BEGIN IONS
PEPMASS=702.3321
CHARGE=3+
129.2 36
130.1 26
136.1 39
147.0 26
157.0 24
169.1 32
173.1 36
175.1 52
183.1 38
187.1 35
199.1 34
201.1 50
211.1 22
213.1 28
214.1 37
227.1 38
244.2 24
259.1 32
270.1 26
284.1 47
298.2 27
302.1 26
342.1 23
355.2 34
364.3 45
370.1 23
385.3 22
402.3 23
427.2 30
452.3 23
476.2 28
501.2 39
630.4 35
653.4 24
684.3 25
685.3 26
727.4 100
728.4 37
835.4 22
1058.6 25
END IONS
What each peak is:
* 175.1 = y1
* 402.3 = y3
* 501.2 = y4
* 630.4 = y5
* 727.4 = y6
* 364.3 = y6²⁺
* 1058.6 = y9
* 201.1 = b2
* 302.1 = b3
* 157.0 = y1-H2O
* 385.3 = y3-NH3
* 284.1 = b3-H2O
* 355.2 = b4-H2O
* 452.3 = b5-H2O
* 173.1 = a2
* 728.4 = y6+i
Leading candidate: AETAPLPTS[Phospho]VDDTPEVLNR (prob. 45%); else AETAPLPT[Phospho]SVDDTPEVLNR (prob. 25%); else AETAPLPTSVDDT[Phospho]PEVLNR (prob. 20%); else anything else (prob. 10%)
Taxon: Mus musculus

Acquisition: The analysed material came from Mus musculus. These spectra were measured on Orbitrap Fusion Lumos. Fragment masses are of low resolution, good to about 0.5 m/z.